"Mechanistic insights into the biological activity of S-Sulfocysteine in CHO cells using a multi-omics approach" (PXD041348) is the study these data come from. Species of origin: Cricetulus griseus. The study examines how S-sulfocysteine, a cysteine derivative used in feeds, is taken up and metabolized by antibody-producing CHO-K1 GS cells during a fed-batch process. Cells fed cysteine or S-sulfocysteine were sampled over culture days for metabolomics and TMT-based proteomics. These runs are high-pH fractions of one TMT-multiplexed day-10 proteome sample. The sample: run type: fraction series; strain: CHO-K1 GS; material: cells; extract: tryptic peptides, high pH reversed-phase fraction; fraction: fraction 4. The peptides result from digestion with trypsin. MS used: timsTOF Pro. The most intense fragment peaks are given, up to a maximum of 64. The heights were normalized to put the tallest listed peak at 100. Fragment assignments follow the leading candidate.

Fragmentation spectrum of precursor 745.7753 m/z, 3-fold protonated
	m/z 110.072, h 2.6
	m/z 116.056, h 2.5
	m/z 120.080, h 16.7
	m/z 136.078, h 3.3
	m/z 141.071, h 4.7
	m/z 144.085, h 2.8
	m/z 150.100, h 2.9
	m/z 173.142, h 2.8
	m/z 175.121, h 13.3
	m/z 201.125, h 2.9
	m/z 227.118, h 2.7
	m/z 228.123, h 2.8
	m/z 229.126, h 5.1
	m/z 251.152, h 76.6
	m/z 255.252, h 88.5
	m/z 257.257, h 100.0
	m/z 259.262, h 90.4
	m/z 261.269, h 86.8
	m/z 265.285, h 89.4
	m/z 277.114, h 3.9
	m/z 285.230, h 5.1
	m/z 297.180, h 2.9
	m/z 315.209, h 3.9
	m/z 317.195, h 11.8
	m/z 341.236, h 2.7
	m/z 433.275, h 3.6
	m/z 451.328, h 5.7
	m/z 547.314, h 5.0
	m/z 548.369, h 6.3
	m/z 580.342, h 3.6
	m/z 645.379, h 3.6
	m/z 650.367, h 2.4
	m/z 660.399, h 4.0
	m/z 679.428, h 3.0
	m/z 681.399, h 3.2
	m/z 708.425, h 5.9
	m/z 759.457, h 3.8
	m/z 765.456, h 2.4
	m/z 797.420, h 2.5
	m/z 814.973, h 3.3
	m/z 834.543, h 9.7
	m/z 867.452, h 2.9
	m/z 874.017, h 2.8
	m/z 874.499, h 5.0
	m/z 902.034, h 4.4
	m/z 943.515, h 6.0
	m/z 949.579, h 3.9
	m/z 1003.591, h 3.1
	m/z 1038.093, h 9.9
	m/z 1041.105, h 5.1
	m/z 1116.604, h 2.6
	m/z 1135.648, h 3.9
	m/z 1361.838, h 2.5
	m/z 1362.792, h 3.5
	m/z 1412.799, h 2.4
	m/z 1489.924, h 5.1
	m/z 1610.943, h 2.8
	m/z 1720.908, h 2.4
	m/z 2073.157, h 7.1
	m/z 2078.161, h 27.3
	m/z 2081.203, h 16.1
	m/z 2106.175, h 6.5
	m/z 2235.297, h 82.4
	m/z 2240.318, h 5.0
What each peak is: [(175.12, "y1"), (834.54, "y5"), (949.58, "y6"), (1135.65, "y7"), (1361.84, "y9"), (902.03, "y14²⁺"), (433.28, "b1"), (547.31, "b3"), (660.40, "b4"), (759.46, "b5"), (874.50, "b6")]
Call: (tmtpro)-QGGLVDLLWDGGLK(tmtpro)R
Probability correct: 90%
Molecular formula: C89[13C]14H169N23[15N]4O27
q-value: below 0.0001
Protein's organism: Cricetulus griseus
Measured neutral mass: 2234.304 Da